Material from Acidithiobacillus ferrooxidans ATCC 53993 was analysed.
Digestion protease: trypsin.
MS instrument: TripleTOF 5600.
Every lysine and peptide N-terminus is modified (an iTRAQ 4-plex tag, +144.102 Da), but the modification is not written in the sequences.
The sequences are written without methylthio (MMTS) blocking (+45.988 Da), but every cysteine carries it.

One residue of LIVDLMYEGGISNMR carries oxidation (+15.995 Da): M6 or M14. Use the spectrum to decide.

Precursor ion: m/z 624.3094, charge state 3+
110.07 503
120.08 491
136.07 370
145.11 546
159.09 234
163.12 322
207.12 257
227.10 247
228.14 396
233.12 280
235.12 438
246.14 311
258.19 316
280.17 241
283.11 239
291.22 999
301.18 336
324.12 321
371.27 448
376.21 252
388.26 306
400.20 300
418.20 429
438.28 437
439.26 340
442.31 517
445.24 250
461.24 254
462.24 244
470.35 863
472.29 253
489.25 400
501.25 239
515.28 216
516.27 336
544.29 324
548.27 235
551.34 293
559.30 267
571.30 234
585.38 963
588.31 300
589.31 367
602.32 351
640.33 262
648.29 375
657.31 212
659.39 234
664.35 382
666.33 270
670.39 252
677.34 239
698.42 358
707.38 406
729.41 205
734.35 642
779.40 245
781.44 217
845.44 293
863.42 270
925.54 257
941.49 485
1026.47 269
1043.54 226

Putting the modification on M6 matches y7 at 734.35, y8 at 863.42 and y9 at 1026.47; putting it on M14 does not. Result: site M6, LIVDLM(ox)YEGGISNMR.

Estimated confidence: 99%
Fragment annotation: 145.11 intact tag | 258.19 b1 | 371.27 b2 | 470.35 b3 | 585.38 b4 | 602.32 y5-H2O | 677.34 y6 | 734.35 y7 | 863.42 y8 | 1026.47 y9